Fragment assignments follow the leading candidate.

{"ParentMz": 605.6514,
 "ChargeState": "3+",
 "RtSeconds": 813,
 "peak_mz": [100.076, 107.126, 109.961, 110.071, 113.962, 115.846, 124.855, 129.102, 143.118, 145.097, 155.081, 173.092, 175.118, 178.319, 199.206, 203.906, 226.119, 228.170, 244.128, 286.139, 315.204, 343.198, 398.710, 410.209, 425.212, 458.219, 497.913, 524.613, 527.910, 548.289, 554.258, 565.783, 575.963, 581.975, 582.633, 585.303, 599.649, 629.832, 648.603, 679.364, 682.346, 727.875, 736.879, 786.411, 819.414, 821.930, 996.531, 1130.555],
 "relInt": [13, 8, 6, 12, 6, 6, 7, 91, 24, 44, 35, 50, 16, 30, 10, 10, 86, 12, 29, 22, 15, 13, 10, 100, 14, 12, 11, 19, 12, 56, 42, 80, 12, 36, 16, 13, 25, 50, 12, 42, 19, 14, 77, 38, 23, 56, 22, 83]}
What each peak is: {"imm. H": 110.071, "a2": 145.097, "b2-18": 155.081, "b2": 173.092, "y1": 175.118, "b3-18": 226.119, "internal VK": 228.170, "b3": 244.128, "internal AVD": 286.139, "a4": 315.204, "b4": 343.198, "y6^2": 410.209, "y3": 425.212, "b5": 458.219, "y13^3": 524.613, "y14^3": 548.289, "y4": 554.258, "y9^2": 565.783, "y15^3": 581.975, "parent-18^3": 599.649, "y10^2": 629.832, "y11^2": 679.364, "y5": 682.346, "y12-18^2": 727.875, "y12^2": 736.879, "y13^2": 786.411, "y6": 819.414, "y14^2": 821.930, "b10": 996.531, "y9": 1130.555}
Suggested sequence: ATAVDVKPVDHKEYSR
Probability: 99%
Elemental formula: C79H127N23O26; Calculated mass: 1813.9323 Da; Explained intensity: 79%; Bonds covered: 12 of 15; Measured neutral mass: 1813.932 Da; Residues the ladder does not order: P8-D10, Y14-S15

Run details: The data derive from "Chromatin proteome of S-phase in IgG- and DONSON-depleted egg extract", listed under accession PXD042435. The sample originates from Xenopus laevis. Chromatin isolated, run 1 cm on 5-20% gradient gel, cut into 10 bands, in-gel trypsin digestion, nano LC-MS/MS 30 min gradient on Orbitrap Fusion Lumos, data-dependent acquisition. Peptides were generated by digestion with trypsin. The mass spectrometer used for acquisition was Orbitrap Fusion Lumos.